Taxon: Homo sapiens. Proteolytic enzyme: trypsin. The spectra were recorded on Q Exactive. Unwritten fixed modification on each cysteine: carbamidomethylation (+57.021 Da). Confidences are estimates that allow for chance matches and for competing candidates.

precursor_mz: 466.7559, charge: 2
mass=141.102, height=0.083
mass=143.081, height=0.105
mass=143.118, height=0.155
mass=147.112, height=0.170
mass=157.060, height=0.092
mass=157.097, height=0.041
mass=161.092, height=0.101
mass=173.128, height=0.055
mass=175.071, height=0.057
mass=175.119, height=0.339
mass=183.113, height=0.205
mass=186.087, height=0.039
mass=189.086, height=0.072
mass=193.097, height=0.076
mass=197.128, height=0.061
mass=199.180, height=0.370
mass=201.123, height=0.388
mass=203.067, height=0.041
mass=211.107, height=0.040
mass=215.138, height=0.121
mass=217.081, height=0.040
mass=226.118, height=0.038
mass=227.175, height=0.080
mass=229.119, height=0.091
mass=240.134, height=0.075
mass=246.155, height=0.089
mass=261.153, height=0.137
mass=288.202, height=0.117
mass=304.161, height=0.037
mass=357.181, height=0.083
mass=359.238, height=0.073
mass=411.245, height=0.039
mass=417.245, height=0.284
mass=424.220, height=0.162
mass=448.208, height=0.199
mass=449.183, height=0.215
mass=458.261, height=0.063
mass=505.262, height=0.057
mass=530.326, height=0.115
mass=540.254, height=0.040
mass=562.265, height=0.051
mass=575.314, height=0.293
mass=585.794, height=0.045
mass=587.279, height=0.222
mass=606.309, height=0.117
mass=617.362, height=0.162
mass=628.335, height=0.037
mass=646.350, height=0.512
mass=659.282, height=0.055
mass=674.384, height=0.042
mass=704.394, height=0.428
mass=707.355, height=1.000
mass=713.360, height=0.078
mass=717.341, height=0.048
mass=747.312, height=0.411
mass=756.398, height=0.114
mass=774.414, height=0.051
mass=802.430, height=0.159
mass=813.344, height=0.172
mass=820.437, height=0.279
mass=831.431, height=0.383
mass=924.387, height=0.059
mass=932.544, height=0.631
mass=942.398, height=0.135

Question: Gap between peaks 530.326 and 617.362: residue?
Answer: The gap amounts to 87.036; the matching residue is serine (S) at residue mass 87.032.

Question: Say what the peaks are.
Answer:
  175.12 y1
  201.12 a2
  211.11 b2-H2O
  229.12 b2
  288.20 y2
  530.33 y4
  617.36 y5
  704.39 y6

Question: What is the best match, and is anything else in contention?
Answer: LDSSELLR
Assignment confidence: 95%

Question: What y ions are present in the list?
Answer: y1, y2, y4, y5 and y6.

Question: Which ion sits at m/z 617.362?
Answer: The annotation at m/z 617.362 is y5, which stands for the last 5 residues (SELLR), charge 1+.

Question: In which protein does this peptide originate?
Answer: Arrestin domain-containing protein 5 (ARRDC5, A6NEK1), residues 245 to 252.